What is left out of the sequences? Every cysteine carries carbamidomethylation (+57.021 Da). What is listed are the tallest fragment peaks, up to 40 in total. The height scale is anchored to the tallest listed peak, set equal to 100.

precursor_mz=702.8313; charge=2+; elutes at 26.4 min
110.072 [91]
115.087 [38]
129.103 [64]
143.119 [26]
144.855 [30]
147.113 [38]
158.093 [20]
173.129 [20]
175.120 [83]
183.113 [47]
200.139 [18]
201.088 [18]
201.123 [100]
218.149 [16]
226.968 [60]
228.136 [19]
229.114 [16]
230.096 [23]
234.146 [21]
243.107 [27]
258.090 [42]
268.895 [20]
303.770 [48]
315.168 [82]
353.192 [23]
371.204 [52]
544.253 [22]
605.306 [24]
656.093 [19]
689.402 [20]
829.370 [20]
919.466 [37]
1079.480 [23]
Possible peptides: {"EVPCSNIAYHSK": 0.99}
PTMs: only the fixed ones
Precursor mass error: -1.6 ppm
Explained intensity: 44%
Bond coverage: 5 of 11
Protein: Fatty acid synthase (FASN3, Q7PLB8)
Location: 698-709
Residues whose order the peaks leave open: E1-C4, S5-I7, A8-Y9
Peak assignments: 110.072 -> imm. H, 129.103 -> y1-H2O, 147.113 -> y1, 201.123 -> a2, 234.146 -> y2, 315.168 -> internal-SNI, 353.192 -> y3-H2O, 371.204 -> y3, 605.306 -> y5, 919.466 -> y8

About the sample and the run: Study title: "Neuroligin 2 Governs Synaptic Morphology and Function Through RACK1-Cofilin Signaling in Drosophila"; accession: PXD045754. Sample origin: Drosophila melanogaster. The study asks how Drosophila Neuroligin 2 (DNlg2) controls F-actin assembly at the neuromuscular junction. Mass spectrometry was used to find DNlg2-interacting proteins. One experiment used GFP-Trap pull-down of EGFP-tagged DNlg2 against a GFP-only control. The other used GST pull-downs of the extracellular and intracellular DNlg2 fragments incubated with adult fly head lysate. Conditions of this sample: extract: affinity pull-down. The protein sample was treated with trypsin for digestion. Which instrument and fragmentation? Q Exactive and HCD.